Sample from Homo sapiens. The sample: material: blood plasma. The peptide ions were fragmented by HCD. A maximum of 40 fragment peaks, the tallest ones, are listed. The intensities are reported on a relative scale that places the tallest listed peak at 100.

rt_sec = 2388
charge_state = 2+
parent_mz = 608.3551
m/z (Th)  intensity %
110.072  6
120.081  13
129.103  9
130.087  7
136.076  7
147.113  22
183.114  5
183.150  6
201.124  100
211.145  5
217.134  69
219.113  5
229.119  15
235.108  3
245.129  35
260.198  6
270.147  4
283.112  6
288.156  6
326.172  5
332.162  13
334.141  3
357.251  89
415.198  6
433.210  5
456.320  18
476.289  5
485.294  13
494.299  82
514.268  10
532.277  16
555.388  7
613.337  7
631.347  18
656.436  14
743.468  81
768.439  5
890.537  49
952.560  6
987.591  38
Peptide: DLPFSTVVPLK
Confidence in the match: almost certain
Next best: none
Modifications: none
Elemental formula: C58H94N12O16
Error: +3.8 ppm
Explained intensity: 91%
Species: Homo sapiens
Precursor neutral mass: 1214.696 Da
Annotated peaks: 120.081 is imm(F), 129.103 is y1-H2O, 130.087 is y1-NH3, 147.113 is y1, 183.150 is int. LP-CO, 201.124 is a2, 211.145 is int. LP, 217.134 is int. PF-CO, 229.119 is b2, 235.108 is int. FS, 245.129 is int. PF, 260.198 is y2, 270.147 is int. STV-H2O, 288.156 is int. STV, 326.172 is b3, 332.162 is int. PFS, 357.251 is y3, 433.210 is int. PFST, 456.320 is y4, 485.294 is y9-H2O²⁺, 494.299 is y9²⁺, 532.277 is int. PFSTV, 555.388 is y5, 631.347 is int. PFSTVV, 656.436 is y6, 743.468 is y7, 890.537 is y8, 987.591 is y9